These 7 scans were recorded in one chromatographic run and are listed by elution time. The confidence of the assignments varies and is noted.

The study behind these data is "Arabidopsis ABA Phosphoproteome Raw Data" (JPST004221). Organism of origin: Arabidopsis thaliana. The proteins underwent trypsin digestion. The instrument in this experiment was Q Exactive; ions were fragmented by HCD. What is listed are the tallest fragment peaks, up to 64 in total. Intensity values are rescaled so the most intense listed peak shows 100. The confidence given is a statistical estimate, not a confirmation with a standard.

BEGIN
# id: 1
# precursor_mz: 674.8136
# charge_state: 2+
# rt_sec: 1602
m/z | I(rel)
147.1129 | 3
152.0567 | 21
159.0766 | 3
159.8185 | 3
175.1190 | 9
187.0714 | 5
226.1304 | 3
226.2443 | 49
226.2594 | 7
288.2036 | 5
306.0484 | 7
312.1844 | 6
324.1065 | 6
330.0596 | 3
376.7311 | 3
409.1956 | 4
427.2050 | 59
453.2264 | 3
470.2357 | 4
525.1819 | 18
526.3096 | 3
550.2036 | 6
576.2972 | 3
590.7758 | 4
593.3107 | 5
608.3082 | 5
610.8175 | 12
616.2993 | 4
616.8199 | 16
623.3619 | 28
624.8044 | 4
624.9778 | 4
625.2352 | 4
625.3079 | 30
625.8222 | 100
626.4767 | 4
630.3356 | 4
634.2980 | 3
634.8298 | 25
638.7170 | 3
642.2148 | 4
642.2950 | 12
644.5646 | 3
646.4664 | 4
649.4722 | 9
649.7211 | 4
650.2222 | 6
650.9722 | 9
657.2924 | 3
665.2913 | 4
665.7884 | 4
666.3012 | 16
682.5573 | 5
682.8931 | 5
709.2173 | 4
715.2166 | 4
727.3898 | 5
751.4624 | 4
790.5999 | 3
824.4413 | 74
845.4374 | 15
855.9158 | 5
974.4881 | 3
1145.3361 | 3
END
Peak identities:
- 625.8222: p-H3PO4++
- 824.4413: y(8)
- 427.2050: b(4)-H3PO4
- 525.1819: b(4)
- 666.3012: p-NH3++
- 175.1190: y(1)
- 727.3898: y(7)
- 630.3356: y(6)
Proposed peptides:
#1 NRSS(ph)PPPPGGFR (85%)
#2 NRS(ph)SPPPPGGFR (5%)
Modified residues: phosphorylation on S4
Backbone bonds with an ion: 4 of 11
Residues whose order the peaks leave open: N1-S4, P7-F11

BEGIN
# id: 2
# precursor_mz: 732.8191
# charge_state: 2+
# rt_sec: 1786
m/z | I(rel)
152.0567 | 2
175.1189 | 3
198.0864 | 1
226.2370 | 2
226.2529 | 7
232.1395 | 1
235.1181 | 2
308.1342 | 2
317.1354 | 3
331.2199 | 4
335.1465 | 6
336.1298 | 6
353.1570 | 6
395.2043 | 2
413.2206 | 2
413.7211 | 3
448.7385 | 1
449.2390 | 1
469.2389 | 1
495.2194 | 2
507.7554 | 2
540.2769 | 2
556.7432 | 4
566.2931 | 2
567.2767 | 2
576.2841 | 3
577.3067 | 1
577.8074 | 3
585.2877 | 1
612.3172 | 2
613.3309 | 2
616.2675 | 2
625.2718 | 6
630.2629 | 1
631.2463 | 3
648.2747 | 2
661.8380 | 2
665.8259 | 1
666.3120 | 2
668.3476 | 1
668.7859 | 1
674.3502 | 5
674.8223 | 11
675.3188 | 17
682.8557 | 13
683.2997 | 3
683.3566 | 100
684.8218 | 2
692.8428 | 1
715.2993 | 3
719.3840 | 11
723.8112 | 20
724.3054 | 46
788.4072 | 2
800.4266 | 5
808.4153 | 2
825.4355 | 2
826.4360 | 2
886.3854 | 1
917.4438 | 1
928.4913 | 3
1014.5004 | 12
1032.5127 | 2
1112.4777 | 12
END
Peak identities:
- 724.3054: p-NH3++
- 723.8112: p-H2O++
- 1014.5004: y(9)-H3PO4
- 1112.4777: y(9)
- 719.3840: y(6)
- 625.2718: y(10)++
- 335.1465: b(3)-H2O
- 353.1570: b(3)
- 336.1298: b(3)-NH3
- 556.7432: y(9)++
- 175.1189: y(1)
- 576.2841: y(10)-H3PO4++
- 648.2747: b(6)-H3PO4
- 616.2675: y(10)-H2O++
- 395.2043: y(3)
- 788.4072: y(7)-H3PO4
- 507.7554: y(9)-H3PO4++
- 235.1181: int(HP)
- 917.4438: y(8)-H3PO4
- 232.1395: y(2)
- 886.3854: y(7)
- 198.0864: b(2)-H2O
- 668.7859: y(11)++
Proposed peptides:
#1 QSHPES(ph)PNLYGR (99%)
Modified residues: phosphorylation on S6
Backbone bonds with an ion: 8 of 11
Residues whose order the peaks leave open: P4-E5, P7-L9

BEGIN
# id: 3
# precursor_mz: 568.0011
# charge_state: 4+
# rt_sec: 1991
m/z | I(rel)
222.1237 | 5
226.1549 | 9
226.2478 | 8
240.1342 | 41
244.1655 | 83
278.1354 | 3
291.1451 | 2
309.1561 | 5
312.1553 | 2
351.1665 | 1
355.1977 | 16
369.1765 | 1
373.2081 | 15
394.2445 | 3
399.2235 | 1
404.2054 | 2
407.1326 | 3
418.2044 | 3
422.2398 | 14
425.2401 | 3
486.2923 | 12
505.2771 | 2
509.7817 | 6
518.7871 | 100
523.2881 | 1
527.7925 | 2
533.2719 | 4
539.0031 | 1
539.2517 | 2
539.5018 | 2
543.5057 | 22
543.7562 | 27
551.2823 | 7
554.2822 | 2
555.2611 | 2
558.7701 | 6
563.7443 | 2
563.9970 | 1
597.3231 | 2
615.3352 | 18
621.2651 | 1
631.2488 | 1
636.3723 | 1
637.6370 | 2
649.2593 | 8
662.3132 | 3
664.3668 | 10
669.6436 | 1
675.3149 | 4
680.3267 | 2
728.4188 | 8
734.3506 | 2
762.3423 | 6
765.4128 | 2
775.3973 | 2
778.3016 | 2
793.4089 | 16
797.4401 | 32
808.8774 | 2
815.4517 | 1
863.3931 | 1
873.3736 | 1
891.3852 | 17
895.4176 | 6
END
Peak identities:
- 543.7562: p-H3PO4++++ isotope
- 543.5057: p-H3PO4++++
- 278.1354: y(4)++
- 418.2044: y(3)
- 808.8774: b(14)-H3PO4++
- 563.7443: b(9)++
- 555.2611: y(4)
Proposed peptides:
#1 FNSRDETEFRPS(ph)PAHNER (45%)
#2 FNS(ph)RDETEFRPSPAHNER (10%)
#3 FNSRDET(ph)EFRPSPAHNER (5%)

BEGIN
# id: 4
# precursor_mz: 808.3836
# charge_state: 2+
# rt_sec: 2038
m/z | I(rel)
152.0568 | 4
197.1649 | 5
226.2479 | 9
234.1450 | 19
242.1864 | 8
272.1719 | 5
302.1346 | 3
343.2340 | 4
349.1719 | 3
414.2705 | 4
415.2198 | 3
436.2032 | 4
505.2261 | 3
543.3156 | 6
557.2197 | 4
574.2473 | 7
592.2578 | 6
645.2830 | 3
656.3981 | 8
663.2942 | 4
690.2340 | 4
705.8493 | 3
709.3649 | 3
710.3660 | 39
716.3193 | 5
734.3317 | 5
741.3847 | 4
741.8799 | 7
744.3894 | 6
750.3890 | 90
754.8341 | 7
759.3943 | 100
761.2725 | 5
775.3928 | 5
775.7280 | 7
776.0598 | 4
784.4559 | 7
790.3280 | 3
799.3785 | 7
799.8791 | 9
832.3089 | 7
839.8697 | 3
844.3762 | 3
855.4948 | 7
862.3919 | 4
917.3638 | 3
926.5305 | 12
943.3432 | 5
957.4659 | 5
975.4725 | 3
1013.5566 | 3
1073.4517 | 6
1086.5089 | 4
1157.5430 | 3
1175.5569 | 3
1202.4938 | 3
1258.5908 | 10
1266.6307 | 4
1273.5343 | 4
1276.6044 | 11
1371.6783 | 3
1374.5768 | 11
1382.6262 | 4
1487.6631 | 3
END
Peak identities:
- 759.3943: p-H3PO4++
- 234.1450: y(2)
- 926.5305: b(9)
- 1276.6044: y(13)-H3PO4
- 1374.5768: y(13)
- 799.8791: p-H2O++ isotope
- 656.3981: b(6)
- 242.1864: b(2)
- 784.4559: b(7)
- 799.3785: p-H2O++
- 855.4948: b(8)
- 832.3089: y(8)
- 543.3156: b(5)
- 1073.4517: y(10)
- 592.2578: y(6)-H3PO4
- 761.2725: y(7)
- 734.3317: y(8)-H3PO4
- 943.3432: y(9)-NH3
- 1382.6262: b(13)
- 343.2340: b(3)
- 663.2942: y(7)-H3PO4
- 436.2032: y(4)
- 1273.5343: y(12)
- 862.3919: y(9)-H3PO4
- 414.2705: b(4)
- 690.2340: y(6)
- 1371.6783: b(14)-H3PO4
- 302.1346: int(TAE)
- 975.4725: y(10)-H3PO4
- 349.1719: y(3)
- 1202.4938: y(11)
- 1175.5569: y(12)-H3PO4
- 505.2261: y(5)-H3PO4
- 1487.6631: y(14)
- 1013.5566: b(10)
- 415.2198: int(ITAE)
Proposed peptides:
#1 KITAELQAASS(ph)SDSK (85%)
#2 KITAELQAASSS(ph)DSK (10%)
#3 KITAELQAAS(ph)SSDSK (5%)
Modified residues: phosphorylation on S11
Backbone bonds with an ion: 13 of 14
Residues whose order the peaks leave open: S14-K15

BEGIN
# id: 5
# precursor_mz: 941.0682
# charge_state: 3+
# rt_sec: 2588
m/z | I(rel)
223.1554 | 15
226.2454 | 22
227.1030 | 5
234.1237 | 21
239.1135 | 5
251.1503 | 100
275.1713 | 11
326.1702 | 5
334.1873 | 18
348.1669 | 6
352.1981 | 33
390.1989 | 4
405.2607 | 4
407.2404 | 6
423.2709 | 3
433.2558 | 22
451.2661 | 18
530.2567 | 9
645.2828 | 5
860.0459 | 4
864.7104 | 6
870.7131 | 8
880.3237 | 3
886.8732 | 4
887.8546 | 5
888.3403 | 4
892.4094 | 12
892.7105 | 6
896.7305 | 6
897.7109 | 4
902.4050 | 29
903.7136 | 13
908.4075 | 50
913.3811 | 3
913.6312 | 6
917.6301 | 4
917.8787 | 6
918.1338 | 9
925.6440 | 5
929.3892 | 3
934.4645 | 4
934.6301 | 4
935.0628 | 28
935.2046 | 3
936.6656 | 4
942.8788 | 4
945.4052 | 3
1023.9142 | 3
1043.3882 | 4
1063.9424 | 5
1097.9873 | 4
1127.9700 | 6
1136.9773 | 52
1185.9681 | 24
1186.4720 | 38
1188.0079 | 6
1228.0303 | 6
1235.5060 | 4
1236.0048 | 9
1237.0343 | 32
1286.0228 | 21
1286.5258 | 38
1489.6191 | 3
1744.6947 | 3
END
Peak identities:
- 251.1503: b(2)
- 1136.9773: y(20)-H3PO4++
- 908.4075: p-H3PO4+++
- 1286.5258: y(22)++ isotope
- 1186.4720: y(20)++ isotope
- 352.1981: b(3)
- 1237.0343: y(22)-H3PO4++
- 935.0628: p-H2O+++
- 1185.9681: y(20)++
- 433.2558: b(4)-H2O
- 1286.0228: y(22)++
- 451.2661: b(4)
- 334.1873: b(3)-H2O
- 223.1554: a(2)
- 275.1713: y(2)
- 530.2567: y(5)-H3PO4
- 1236.0048: y(21)++ isotope
- 239.1135: int(HT)
- 326.1702: int(VPE)
- 645.2828: y(6)-H3PO4
- 227.1030: int(PE)
- 390.1989: y(3)
- 1235.5060: y(21)++
- 1043.3882: y(8)
- 423.2709: a(4)
- 945.4052: y(8)-H3PO4
- 1489.6191: y(13)-H3PO4
- 880.3237: y(7)
Proposed peptides:
#1 LHTVPEVAEEEGDKDEYHDAS(ph)DKQ (90%)
Modified residues: phosphorylation on S21
Backbone bonds with an ion: 7 of 23
Residues whose order the peaks leave open: L1-H2, P5-E16, H18-S21, K23-Q24

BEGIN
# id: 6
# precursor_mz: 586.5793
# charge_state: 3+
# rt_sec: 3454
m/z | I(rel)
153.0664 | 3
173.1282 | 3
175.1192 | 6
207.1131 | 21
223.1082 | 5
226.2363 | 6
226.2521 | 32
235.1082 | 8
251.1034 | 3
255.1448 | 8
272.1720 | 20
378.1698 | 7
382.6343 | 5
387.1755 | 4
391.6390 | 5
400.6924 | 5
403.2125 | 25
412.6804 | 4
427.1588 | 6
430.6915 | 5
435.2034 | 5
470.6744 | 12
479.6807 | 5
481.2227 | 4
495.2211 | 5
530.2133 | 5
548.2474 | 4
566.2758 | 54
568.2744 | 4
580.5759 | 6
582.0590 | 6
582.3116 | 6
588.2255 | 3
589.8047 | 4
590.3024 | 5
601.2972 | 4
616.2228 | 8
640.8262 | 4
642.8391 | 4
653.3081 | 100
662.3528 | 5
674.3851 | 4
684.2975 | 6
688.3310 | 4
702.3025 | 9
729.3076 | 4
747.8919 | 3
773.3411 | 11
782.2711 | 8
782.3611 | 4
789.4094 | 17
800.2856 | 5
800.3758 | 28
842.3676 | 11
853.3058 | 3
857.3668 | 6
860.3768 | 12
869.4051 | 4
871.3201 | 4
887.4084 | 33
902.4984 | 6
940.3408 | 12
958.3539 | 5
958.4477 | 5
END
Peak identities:
- 653.3081: y(5)
- 566.2758: y(4)
- 887.4084: y(7)
- 800.3758: y(6)
- 403.2125: y(3)
- 207.1131: int(SF-CO)
- 272.1720: y(2)
- 860.3768: b(10)-H3PO4
- 940.3408: b(10)-H2O
- 470.6744: b(10)-H2O++
- 773.3411: b(9)-H3PO4
- 702.3025: b(8)-H3PO4
- 235.1082: int(SF)
- 255.1448: y(2)-NH3
- 782.2711: b(8)-H2O
- 427.1588: b(9)-H2O++
- 580.5759: p-H2O+++
- 175.1192: y(1)
- 400.6924: y(6)++
- 958.3539: b(10)
- 800.2856: b(8)
- 391.6390: b(8)-H2O++
- 430.6915: b(10)-H3PO4++
- 223.1082: b(5)++
- 435.2034: y(7)-H2O++
- 479.6807: b(10)++
- 958.4477: y(8)
- 871.3201: b(9)
- 869.4051: y(7)-H2O
- 387.1755: b(9)-H3PO4++
- 782.3611: y(6)-H2O
- 251.1034: int(SY)
- 853.3058: b(9)-H2O
Proposed peptides:
#1 DGSKGS(ph)STASFSYMPR (55%)
#2 DGS(ph)KGSSTASFSYMPR (30%)
#3 DGSKGSS(ph)TASFSYMPR (15%)

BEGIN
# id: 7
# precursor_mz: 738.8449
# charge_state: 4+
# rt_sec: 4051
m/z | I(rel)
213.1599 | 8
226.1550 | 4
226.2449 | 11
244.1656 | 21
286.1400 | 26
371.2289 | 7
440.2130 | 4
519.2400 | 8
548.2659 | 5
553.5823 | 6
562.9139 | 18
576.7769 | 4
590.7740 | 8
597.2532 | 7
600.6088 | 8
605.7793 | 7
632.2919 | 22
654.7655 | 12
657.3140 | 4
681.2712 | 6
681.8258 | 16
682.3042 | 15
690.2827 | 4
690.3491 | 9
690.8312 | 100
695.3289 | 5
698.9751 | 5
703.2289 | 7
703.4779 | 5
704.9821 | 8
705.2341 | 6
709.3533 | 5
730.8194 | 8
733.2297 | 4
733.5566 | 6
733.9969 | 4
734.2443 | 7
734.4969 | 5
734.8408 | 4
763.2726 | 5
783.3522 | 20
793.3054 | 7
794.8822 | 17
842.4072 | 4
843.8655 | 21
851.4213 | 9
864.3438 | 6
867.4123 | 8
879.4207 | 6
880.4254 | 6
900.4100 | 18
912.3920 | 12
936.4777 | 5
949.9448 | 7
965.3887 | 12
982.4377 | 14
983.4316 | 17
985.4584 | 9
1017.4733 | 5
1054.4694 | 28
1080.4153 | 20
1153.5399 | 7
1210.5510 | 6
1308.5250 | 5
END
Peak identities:
- 1054.4694: y(9)
- 843.8655: b(14)++
- 783.3522: y(6)
- 562.9139: b(14)+++
- 900.4100: b(15)++
- 794.8822: b(14)-H3PO4++
- 983.4316: y(8)
- 682.3042: y(5)
- 912.3920: y(7)
- 985.4584: b(17)++
- 851.4213: b(15)-H3PO4++
- 213.1599: b(2)
- 519.2400: y(4)
- 600.6088: b(15)+++
- 1153.5399: y(10)
- 949.9448: b(16)++
- 793.3054: b(7)-H2O
- 936.4777: b(17)-H3PO4++
- 657.3140: b(17)+++
Proposed peptides:
#1 IVSENST(ph)PVHHNYQIVAAETYEQDK (30%)
#2 IVS(ph)ENSTPVHHNYQIVAAETYEQDK (20%)
#3 LVS(ph)ENSTPVHHNYQIVAAETYEQDK (20%)
#4 IVSENS(ph)TPVHHNYQIVAAETYEQDK (15%)